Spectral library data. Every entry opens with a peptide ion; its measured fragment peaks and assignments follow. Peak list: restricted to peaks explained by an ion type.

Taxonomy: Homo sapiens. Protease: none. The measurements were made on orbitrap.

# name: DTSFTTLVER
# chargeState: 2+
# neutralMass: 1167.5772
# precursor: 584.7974
718.411 / 100 = y6
952.513 / 77 = y8
865.475 / 51 = y7
617.359 / 45 = y5
189.087 / 32 = a2
286.104 / 32 = b3-H2O
934.499 / 29 = y8-H2O
199.072 / 20 = b2-H2O
120.081 / 18 = imm F
516.317 / 18 = y4
207.113 / 16 = SF-CO internal
217.082 / 16 = b2
403.231 / 16 = y3
175.120 / 14 = y1
86.097 / 11 = imm L/I
847.466 / 7 = y7-H2O
235.108 / 5 = SF internal
700.397 / 5 = y6-H2O
304.114 / 4 = b3
433.172 / 4 = b4-H2O
935.489 / 4 = y8-NH3
215.139 / 3 = TL internal
318.144 / 3 = TSF-H2O internal
336.156 / 3 = TSF internal
249.124 / 2 = FT internal
84.046 / 2 = imm E-H2O
88.040 / 2 = a1
$$$$
Conf.: confident

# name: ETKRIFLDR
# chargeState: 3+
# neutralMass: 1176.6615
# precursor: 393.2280
403.231 / 100 = y3
819.484 / 90 = y6
175.119 / 87 = y1
947.579 / 73 = y7
550.299 / 69 = y4
86.097 / 67 = imm L/I
497.285 / 61 = b4-H2O
120.081 / 52 = imm F
1048.629 / 51 = y8
290.146 / 34 = y2
84.043 / 22 = imm E-H2O
663.382 / 22 = y5
84.081 / 20 = imm K-NH3
102.056 / 18 = a1
112.087 / 17 = imm R-NH3
350.214 / 17 = y8^3
1003.558 / 8 = b8
273.119 / 8 = y2-NH3
465.779 / 7 = y7-NH3^2
305.689 / 7 = b5-H2O^2
158.093 / 6 = y1-NH3
213.087 / 6 = b2-H2O
401.731 / 6 = y6-NH3^2
379.223 / 5 = b6-H2O^2
610.365 / 5 = b5-H2O
$$$$
Conf.: confident